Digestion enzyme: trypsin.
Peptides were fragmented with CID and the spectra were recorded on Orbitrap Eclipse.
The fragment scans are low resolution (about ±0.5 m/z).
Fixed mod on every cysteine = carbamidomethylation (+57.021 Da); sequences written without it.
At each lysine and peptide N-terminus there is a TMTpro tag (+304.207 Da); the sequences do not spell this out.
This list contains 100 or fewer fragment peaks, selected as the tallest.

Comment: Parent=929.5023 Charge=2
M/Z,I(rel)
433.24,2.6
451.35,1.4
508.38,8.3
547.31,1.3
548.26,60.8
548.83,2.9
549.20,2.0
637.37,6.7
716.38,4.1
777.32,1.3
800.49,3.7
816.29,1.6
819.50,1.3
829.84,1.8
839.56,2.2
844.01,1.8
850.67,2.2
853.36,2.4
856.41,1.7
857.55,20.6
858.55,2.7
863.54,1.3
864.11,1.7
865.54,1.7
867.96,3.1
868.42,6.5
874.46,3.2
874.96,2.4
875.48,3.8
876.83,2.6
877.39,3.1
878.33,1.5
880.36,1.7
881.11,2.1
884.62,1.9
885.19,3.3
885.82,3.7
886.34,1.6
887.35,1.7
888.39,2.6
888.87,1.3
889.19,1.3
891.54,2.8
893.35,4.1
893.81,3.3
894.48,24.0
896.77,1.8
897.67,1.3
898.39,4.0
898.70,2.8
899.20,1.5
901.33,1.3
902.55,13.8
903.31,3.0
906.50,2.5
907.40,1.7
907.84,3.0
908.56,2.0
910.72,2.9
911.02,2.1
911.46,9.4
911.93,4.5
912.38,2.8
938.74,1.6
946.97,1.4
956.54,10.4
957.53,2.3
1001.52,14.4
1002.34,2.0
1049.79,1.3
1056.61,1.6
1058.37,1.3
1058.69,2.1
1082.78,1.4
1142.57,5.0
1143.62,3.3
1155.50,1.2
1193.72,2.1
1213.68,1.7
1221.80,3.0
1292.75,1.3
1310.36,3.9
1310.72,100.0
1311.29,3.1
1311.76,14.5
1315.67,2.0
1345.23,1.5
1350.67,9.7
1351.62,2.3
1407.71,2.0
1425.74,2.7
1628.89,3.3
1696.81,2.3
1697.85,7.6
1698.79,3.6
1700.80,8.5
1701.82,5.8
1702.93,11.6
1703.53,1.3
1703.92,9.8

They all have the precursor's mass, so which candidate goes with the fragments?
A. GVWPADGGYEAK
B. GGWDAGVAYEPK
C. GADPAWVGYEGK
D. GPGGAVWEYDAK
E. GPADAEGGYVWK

Option C.

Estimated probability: 0.99
What each peak is: 433.24 is b2, 451.35 is y1, 508.38 is y2, 548.26 is b3, 637.37 is y3, 716.38 is b5, 800.49 is y4, 857.55 is y5, 858.55 is y5 13C, 874.46 is a6, 902.55 is b6, 956.54 is y6, 957.53 is y6 13C, 1001.52 is b7, 1002.34 is b7 13C, 1058.69 is b8, 1142.57 is y7, 1143.62 is y7 13C, 1193.72 is a9, 1310.72 is y9, 1350.67 is b10, 1351.62 is b10 13C, 1425.74 is y10